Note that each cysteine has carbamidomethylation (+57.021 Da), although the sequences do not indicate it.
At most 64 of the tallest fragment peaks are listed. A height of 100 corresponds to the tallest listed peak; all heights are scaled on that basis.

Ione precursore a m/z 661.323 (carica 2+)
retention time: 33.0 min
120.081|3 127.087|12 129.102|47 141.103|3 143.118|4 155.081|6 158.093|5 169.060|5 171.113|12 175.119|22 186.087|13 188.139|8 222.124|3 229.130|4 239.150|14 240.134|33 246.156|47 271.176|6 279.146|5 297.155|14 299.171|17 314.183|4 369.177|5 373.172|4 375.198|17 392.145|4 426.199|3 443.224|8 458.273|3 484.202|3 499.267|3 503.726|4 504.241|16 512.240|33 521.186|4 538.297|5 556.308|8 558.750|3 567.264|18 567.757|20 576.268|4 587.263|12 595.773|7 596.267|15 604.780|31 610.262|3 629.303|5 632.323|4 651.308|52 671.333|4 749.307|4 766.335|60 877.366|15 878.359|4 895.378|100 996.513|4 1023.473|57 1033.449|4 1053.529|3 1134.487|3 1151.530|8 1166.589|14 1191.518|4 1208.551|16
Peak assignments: {"175.119": "y1", "246.156": "y2", "375.198": "y3", "504.241": "y4", "651.308": "y5", "766.335": "y6", "895.378": "y7", "1023.473": "y8", "512.240": "y8(2+)", "1151.530": "y9", "576.268": "y9(2+)", "1208.551": "y10", "604.780": "y10(2+)", "171.113": "b2", "299.171": "b3", "556.308": "b5", "671.333": "b6", "158.093": "y1-17", "229.130": "y2-17", "749.307": "y6-17", "877.366": "y7-18", "878.359": "y7-17", "503.726": "y8-17(2+)", "567.264": "y9-18(2+)", "567.757": "y9-17(2+)", "1191.518": "y10-17", "595.773": "y10-18(2+)", "596.267": "y10-17(2+)", "538.297": "b5-18", "143.118": "a2", "271.176": "a3", "186.087": "internal GQ", "314.183": "internal GQK", "373.172": "internal KED", "392.145": "internal EDF", "443.224": "internal GQKE", "521.186": "internal EDFE", "120.081": "imm. F"}
Suggested sequence: IGQKEDFEEAR (prob. 99%)
Calculated monoisotopic mass: 1320.6310 Da | Backbone bonds with an ion: 10 of 10 | Protein match: Argininosuccinate synthase (ASS1, P00966) | Residues: 38-48 | Stretches of unproven order: none

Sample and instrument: In terms of species, the sample is from Homo sapiens. Sample details: clinical group: histologically normal; time: adult; material: kidney; extract: SDS-PAGE gel protein fractionation; method: gel fractionation, LTQ Orbitrap Elite; fraction: 22. The technique used to fragment the peptides was HCD.